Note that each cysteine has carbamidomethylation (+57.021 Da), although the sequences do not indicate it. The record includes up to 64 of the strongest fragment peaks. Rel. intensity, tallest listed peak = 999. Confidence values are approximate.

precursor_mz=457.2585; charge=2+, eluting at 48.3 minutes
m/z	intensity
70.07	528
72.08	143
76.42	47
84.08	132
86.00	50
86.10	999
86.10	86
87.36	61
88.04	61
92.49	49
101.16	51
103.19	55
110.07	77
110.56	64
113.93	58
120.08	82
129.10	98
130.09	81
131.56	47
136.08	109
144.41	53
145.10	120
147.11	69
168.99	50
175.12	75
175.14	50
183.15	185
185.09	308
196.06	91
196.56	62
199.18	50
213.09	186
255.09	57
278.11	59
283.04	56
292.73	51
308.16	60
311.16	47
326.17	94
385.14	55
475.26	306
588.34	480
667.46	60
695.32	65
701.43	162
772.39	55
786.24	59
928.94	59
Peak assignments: y1 175.12, y4 475.26, y5 588.34, y6 701.43, b2 213.09, b3 326.17, b3-18 308.16, a1 88.04, a2 185.09, immonium P 70.07, immonium V 72.08, immonium L/I 86.10
Top hit: DPILSNVR
Conf.: 0.98
Mods: none
Formula: C39H68N12O13
Calculated monoisotopic mass: 912.5029 Da
Precursor error: -0.5 ppm
Share of listed intensity explained: 58%
Bond coverage: 4 of 7
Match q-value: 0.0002
From protein: Glycogen [starch] synthase (GYS2, A0A671V625)

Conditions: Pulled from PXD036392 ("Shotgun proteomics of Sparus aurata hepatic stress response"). Species: Sparus aurata. Recorded for this sample: material: liver; trial: overcrowding; time: 54 days. The protein sample was treated with trypsin for digestion. Tandem mass spectra were obtained on Q Exactive.